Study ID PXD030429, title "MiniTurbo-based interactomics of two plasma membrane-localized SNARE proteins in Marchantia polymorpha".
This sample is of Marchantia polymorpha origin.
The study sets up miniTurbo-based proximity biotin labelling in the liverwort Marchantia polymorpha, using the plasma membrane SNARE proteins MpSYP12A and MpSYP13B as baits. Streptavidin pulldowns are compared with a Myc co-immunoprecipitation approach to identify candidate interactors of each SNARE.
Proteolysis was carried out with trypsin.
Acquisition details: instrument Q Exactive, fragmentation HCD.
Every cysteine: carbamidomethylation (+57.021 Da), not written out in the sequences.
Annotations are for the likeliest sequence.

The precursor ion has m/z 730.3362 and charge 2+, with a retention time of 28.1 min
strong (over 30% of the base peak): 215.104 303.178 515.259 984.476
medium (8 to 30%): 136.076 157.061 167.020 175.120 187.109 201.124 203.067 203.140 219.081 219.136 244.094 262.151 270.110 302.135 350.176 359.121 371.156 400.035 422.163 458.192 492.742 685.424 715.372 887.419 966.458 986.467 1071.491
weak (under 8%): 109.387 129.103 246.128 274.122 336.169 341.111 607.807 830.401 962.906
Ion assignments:
175.120 y1 +R
303.178 y2 +Q
515.259 y4 +PD
715.372 y6 +TV
830.401 y7 +D
887.419 y8 +G
984.476 y9 +P
492.742 y9++
215.104 b2 +VD
302.135 b3 +S
966.458 y9-H2O
371.156 b4-H2O
458.192 b5-H2O
187.109 a2
201.124 internal TV
203.067 internal DS
244.094 internal DQ
270.110 internal PGD
Leading candidate: VDSSSPGDTVPDQR - 0.99
Mods: none; Chemical formula: C58H94N18O26; Theoretical neutral mass: 1458.6587 Da; Intensity explained: 67%; Bond coverage: 9 of 13; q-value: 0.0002; Neutral mass: 1458.658 Da; Residues the ladder does not order: V1-D2, T9-V10, P11-D12